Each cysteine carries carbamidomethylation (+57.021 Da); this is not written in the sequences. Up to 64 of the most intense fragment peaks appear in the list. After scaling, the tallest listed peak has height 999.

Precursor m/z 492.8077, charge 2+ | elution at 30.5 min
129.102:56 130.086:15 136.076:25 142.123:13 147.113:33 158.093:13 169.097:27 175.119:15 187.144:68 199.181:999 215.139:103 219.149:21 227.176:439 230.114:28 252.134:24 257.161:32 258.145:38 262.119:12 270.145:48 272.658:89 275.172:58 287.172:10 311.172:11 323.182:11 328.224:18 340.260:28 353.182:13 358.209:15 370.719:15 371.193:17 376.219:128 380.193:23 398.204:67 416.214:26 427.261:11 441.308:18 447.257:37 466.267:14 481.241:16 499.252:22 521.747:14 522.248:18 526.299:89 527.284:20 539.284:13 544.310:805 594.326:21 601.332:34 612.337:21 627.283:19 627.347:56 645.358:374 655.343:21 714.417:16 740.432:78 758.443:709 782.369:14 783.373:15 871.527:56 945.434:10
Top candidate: LIITPATQK, firm, 99%
Modifications: none
Precursor error: -0.7 ppm
Intensity explained: 91%
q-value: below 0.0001
Precursor neutral mass: 983.601 Da
Annotation: 147.113 y1; 275.172 y2; 376.219 y3; 447.257 y4; 544.310 y5; 272.658 y5^2+; 645.358 y6; 323.182 y6^2+; 758.443 y7; 871.527 y8; 227.176 b2; 340.260 b3; 441.308 b4; 129.102 y1-18; 130.086 y1-17; 257.161 y2-18; 258.145 y2-17; 358.209 y3-18; 526.299 y5-18; 527.284 y5-17; 627.347 y6-18; 740.432 y7-18; 370.719 y7-18^2+; 427.261 y8-18^2+; 199.181 a2; 169.097 internal PA; 187.144 internal IT-28; 215.139 internal IT; 230.114 internal TQ; 252.134 internal TPA-18; 270.145 internal TPA; 328.224 internal IIT; 371.193 internal TPAT; 398.204 internal PATQ

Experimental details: The study's record names Sulfurospirillum multivorans and Sulfurospirillum cavolei NBRC 109482. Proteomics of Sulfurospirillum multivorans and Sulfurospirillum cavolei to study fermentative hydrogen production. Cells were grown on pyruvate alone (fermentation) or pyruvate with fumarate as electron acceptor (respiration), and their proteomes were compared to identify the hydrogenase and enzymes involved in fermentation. Sample details: material: cells; extract: crude extract, short SDS gel cleanup. Protein digestion was performed with trypsin. The mass spectrometer used was Orbitrap Fusion, with HCD as the fragmentation method.